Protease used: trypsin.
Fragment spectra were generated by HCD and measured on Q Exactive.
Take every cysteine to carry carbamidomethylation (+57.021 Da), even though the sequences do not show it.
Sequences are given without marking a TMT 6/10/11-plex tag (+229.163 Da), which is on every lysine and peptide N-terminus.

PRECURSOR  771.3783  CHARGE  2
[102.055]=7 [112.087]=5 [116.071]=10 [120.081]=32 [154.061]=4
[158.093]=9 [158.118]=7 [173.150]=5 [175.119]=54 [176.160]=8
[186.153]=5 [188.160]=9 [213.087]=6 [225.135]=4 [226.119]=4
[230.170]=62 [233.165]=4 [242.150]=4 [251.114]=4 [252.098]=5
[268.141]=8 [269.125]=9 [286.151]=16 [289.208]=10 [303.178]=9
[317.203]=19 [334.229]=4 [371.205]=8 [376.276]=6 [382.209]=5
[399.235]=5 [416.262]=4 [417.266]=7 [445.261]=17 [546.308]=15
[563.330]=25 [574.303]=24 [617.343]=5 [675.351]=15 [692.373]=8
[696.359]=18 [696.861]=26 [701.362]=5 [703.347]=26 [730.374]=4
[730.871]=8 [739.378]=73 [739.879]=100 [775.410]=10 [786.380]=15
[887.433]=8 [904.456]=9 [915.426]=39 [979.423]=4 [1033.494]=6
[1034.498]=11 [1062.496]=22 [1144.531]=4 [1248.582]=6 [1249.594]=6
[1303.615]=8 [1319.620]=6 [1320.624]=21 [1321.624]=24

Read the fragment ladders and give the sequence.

The precursor appears at m/z 771.3783 with charge 2+; its neutral mass is 1540.742 Da.

Starting from water plus a proton (19.018), the y series reads from the C-terminus:
y1 175.119: +156.101 = R
y2 303.178: +128.059 = Q
y3 416.262: +113.084 = L/I
y4 563.330: +147.068 = F
y5 692.373: +129.043 = E
End of the y ladder to MH+: 849.38 = a gap of unknown composition

From the N-terminus, the b series, with one proton (1.007) as its origin:
b1 317.203: +316.196 = S with the terminal +229.16
b2 445.261: +128.058 = Q
b3 574.303: +129.042 = E
b4 703.347: +129.044 = E
b6 979.423: +276.076 = possibly E + M(+15.99) (order not shown)

Across the two ladders, b 703.347 to the complement of y 692.373: 147.04 = M(+15.99)

SQEEM[Oxidation]EFIQR, calculated mass 1540.739 Da, is the peptide that was matched. Note that the steps do not separate L from I.

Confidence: 99%
Ion assignments:
prec-CH4SO²⁺ iso1: 739.879
prec-CH4SO²⁺: 739.378
intact tag: 230.170
y1: 175.119
b6-CH4SO: 915.426
imm(F): 120.081
b4: 703.347
y4: 563.330
b3: 574.303
b7-CH4SO: 1062.496
b1: 317.203
b2: 445.261
y2-NH3: 286.151
y5-NH3: 675.351
a3: 546.308
b5-CH4SO: 786.380
a1: 289.208
y6-CH4SO: 775.410
y7-CH4SO: 904.456
y2: 303.178
y1-NH3: 158.093
y5: 692.373
imm(E): 102.055
a2: 417.266
y8-CH4SO: 1033.494
imm(R-NH3): 112.087
y3-NH3: 399.235
y3: 416.262
b6: 979.423